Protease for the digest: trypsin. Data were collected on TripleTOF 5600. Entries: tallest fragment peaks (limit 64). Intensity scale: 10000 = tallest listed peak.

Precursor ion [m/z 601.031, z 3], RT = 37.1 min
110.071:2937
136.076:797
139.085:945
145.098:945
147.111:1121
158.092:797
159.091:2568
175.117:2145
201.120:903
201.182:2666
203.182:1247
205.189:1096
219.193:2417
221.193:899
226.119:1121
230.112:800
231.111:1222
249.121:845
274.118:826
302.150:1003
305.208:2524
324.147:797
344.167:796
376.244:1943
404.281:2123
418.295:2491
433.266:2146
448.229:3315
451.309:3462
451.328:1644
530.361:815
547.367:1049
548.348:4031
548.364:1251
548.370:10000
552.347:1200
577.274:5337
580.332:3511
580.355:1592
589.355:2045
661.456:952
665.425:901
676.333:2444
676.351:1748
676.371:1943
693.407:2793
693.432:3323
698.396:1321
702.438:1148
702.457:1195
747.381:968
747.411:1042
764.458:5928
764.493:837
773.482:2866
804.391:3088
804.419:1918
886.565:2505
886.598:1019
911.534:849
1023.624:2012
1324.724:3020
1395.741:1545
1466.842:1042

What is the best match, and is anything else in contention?
(+304.21)-AGFLAFTQLPK(+304.21)
Estimated confidence: very strong, 99%

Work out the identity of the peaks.
* 376.244 = b1
* 433.266 = b2
* 530.361 = y2-H2O
* 548.370 = y2
* 552.347 = a3
* 580.332 = b3
* 661.456 = y3
* 665.425 = a4
* 693.432 = b4
* 764.458 = b5
* 911.534 = b6

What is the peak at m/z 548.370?
The m/z 548.370 peak is y2, meaning the last 2 residues (PK), charge 1+.

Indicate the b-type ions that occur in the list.
b1, b2, b3, b4, b5 and b6.

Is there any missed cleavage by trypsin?
No site was missed.

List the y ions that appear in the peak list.
y2 and y3.